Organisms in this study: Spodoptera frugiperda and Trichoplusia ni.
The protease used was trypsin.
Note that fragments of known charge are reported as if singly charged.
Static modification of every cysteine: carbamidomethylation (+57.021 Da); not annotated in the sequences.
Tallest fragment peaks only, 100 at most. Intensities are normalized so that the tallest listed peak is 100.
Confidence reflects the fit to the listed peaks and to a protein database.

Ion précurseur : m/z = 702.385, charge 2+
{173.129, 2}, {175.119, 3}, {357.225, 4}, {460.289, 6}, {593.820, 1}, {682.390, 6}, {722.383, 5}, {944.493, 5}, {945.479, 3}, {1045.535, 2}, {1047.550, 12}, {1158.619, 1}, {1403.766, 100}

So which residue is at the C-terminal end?
R (arginine).

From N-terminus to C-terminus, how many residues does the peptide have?
Peptide length = 12 residues.

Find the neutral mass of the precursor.
The expression (m/z − 1.00728) × 2 evaluates to 1402.755 Da.

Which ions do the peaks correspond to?
175.119  y1 +R
460.289  y4 +TIA
722.383  y6 +FD
1047.550  y9 +PLD
357.225  b3 +SIR
682.390  b6 +PLD
944.493  b8 +FD
1045.535  b9 +T
1158.619  b10 +I
593.820  y10-NH3^2+
173.129  a2
1403.766  precursor

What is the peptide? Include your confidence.
SIRPLDFDTIAR
Match confidence: 99%
Next best: none